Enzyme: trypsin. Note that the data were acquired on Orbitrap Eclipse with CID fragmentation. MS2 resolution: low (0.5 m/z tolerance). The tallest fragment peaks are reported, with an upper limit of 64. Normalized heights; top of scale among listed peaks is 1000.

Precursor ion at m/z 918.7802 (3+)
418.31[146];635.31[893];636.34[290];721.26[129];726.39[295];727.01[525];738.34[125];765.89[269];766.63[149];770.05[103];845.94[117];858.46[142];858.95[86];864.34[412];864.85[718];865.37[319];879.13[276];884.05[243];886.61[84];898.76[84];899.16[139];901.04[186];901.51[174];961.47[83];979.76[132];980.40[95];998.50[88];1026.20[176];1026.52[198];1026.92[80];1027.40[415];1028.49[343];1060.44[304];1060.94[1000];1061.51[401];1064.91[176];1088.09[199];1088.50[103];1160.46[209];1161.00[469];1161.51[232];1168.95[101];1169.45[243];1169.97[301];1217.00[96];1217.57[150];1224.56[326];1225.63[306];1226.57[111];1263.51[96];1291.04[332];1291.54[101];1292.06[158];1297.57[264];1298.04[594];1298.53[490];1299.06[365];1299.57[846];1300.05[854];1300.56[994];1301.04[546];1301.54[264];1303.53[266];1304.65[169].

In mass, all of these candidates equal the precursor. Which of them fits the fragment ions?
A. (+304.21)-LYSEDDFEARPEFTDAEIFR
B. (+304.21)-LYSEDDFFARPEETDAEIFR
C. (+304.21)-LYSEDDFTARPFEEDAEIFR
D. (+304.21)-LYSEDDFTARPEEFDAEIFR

(A)

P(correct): 0.99
Peak assignments:
* 418.31 = b1
* 635.31 = y5
* 636.34 = y5 isotope
* 726.39 = y12++
* 765.89 = b10++
* 864.85 = y14++
* 879.13 = b12++
* 979.76 = y16++
* 980.40 = y8-H2O
* 998.50 = y8
* 1027.40 = b6
* 1028.49 = b6 isotope
* 1060.94 = b15++
* 1161.00 = b17++
* 1169.45 = y19++
* 1217.57 = b18++
* 1224.56 = y10
* 1225.63 = y10 isotope
* 1291.04 = b19++
* 1303.53 = b8
* 1304.65 = b8 isotope